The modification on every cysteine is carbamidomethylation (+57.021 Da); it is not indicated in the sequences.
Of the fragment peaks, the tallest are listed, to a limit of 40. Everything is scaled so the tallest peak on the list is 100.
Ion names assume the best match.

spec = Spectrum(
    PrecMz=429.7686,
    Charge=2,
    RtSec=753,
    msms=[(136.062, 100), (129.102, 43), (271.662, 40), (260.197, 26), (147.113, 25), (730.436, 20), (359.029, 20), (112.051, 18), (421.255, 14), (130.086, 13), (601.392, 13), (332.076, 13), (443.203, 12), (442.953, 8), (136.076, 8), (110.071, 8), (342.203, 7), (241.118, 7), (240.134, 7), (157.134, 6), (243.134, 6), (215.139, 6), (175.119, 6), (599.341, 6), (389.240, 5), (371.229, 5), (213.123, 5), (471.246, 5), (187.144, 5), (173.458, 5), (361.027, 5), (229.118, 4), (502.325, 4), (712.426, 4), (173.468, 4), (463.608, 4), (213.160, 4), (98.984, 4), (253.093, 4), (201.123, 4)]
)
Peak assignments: {"y1": 147.113, "y2": 260.197, "y4": 502.325, "y5": 601.392, "y6": 730.436, "b5": 599.341, "b6": 712.426, "y1-H2O": 129.102, "y1-NH3": 130.086, "b2-H2O": 240.134, "b2-NH3": 241.118, "p-NH3²⁺": 421.255, "int VQ[Deamidated]I": 342.203, "int EVQ[Deamidated]I": 471.246}
Putative IDs:
* KEVQ[Deamidated]ILK - toss-up
* KEVELLK - long shot
* KEIEVLK - long shot
* KELIDIK - long shot
Another sequence also explains some of the peaks.
Measured neutral mass: 857.523 Da

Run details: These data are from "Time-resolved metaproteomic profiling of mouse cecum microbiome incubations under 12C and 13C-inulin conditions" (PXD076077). enzyme=trypsin. Spectra from Orbitrap Fusion, fragmentation method HCD.